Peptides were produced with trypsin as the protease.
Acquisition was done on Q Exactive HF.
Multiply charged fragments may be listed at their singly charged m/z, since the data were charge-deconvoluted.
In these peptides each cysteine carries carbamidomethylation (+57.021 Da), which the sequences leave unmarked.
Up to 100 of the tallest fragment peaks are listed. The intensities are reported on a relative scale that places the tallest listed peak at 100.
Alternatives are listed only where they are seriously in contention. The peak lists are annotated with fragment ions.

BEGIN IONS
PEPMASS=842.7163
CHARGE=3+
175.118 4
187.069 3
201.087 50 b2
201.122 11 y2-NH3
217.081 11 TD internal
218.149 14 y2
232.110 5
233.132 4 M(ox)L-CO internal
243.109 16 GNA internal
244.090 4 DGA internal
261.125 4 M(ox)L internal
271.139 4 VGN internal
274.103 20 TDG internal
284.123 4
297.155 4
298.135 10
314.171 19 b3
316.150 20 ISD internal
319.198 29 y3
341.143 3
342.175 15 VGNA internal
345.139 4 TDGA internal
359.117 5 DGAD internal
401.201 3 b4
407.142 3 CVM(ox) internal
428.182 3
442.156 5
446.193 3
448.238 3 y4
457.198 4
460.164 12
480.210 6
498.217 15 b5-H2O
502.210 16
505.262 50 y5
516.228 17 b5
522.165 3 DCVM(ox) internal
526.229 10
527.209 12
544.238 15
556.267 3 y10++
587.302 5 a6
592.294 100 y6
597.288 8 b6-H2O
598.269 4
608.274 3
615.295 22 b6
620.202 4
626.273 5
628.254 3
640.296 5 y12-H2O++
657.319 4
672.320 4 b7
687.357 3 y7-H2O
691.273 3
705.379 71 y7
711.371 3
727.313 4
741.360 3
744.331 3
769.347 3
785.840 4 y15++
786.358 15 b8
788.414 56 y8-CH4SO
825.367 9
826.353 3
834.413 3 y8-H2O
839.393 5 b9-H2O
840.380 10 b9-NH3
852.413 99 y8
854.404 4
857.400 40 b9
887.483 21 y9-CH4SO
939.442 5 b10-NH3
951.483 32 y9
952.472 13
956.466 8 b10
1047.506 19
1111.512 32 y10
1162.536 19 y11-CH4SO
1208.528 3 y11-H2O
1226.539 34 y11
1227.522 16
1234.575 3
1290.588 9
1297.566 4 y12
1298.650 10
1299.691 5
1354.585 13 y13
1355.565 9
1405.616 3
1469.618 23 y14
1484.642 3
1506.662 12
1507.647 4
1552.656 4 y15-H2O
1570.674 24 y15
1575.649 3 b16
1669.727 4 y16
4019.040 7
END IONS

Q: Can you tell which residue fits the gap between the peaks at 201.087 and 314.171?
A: Observed 113.084, residue mass 113.084, matched to leucine or isoleucine (L/I).

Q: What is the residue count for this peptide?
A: 25 residues.

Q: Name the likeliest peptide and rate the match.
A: AEISDVGNAVTDGADCVM(ox)LSGETAK
Assignment confidence: confident
Could also be: -